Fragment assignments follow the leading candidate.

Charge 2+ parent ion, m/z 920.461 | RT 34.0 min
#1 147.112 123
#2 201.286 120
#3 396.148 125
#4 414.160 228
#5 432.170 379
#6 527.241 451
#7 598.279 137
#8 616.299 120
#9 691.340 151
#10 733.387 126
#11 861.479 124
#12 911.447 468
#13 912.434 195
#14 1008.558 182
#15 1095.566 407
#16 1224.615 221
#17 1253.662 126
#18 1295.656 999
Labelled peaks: 147.112 -> y1, 733.387 -> y7, 861.479 -> y8, 1008.558 -> y9, 1095.566 -> y10, 1224.615 -> y11, 1295.656 -> y12, 432.170 -> b4, 616.299 -> b6, 414.160 -> b4-H2O, 527.241 -> b5-H2O, 598.279 -> b6-H2O, 911.447 -> p-H2O 2+
Match: ESNTIAESFKQNSGTVK
P(correct): 0.99
Modified residues: none
Monoisotopic mass: 1838.9010 Da
Protein: Apolipophorin-III (A0A7M7G3C1)
Protein positions: 139-155
Organism: Nasonia vitripennis

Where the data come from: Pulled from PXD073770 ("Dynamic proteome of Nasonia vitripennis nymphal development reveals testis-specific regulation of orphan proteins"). The biological source of the sample is Nasonia vitripennis. enzyme=trypsin. Instrument of acquisition: Q Exactive HF.